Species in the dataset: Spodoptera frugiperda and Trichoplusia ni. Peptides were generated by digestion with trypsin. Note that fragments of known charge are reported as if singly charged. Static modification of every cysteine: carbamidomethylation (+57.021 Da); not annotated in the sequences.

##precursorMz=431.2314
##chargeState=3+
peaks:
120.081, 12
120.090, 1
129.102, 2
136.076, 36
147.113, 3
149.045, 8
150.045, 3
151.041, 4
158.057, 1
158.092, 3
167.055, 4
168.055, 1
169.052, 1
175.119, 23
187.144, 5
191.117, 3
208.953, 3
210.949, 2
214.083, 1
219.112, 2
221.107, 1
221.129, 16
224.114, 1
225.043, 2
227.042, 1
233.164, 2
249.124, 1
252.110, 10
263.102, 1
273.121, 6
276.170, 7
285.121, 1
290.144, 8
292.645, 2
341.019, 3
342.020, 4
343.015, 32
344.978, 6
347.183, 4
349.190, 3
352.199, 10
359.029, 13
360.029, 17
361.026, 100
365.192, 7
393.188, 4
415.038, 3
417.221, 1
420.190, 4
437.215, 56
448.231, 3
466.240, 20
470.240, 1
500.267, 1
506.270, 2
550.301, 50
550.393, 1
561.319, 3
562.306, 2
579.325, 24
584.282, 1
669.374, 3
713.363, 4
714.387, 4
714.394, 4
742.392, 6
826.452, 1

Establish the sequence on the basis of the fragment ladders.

Precursor m/z 431.2314, charge 3+, neutral mass 1290.672 Da.

With water plus a proton (19.018) as the starting point, the y ladder from the C-terminus reads:
y1 175.119: +156.101 = R
y2 290.144: +115.025 = D
y3 437.215: +147.071 = F
y4 550.301: +113.086 = L/I
y5 713.363: +163.062 = Y
y6 826.452: +113.089 = L/I
Going from the last y ion to the whole peptide (MH+): 465.23 = unidentified residues

b series, read from the N-terminus, beginning at a proton (1.007):
b? 352.199: +351.192 = unidentified residues
b? 466.240: +114.041 = N
b? 579.325: +113.085 = L/I
b? 742.392: +163.067 = Y

Result: [gap 351.192]NLYLFDR, incomplete where a mass is shown. Each L may be isoleucine.

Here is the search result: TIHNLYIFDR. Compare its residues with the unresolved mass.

The gap of 351.192 is TIH, calculated 351.191.
The peptide's calculated mass is 1290.672 Da.

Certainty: 99%
Matched peaks: [(437.215, "y(3)"), (550.301, "y(4)"), (136.076, "imm(Y)"), (579.325, "b(5)"), (175.119, "y(1)"), (466.240, "b(4)"), (120.081, "imm(F)"), (252.110, "int HN"), (352.199, "b(3)"), (290.144, "y(2)"), (365.192, "int IHN"), (273.121, "y(2)-NH3"), (742.392, "b(6)"), (187.144, "a(2)"), (714.394, "a(6)"), (713.363, "y(5)"), (420.190, "y(3)-NH3"), (158.092, "y(1)-NH3"), (561.319, "b(5)-H2O"), (448.231, "b(4)-H2O"), (219.112, "y(3)^2"), (562.306, "b(5)-NH3"), (826.452, "y(6)"), (263.102, "int FD"), (224.114, "int HN-CO")]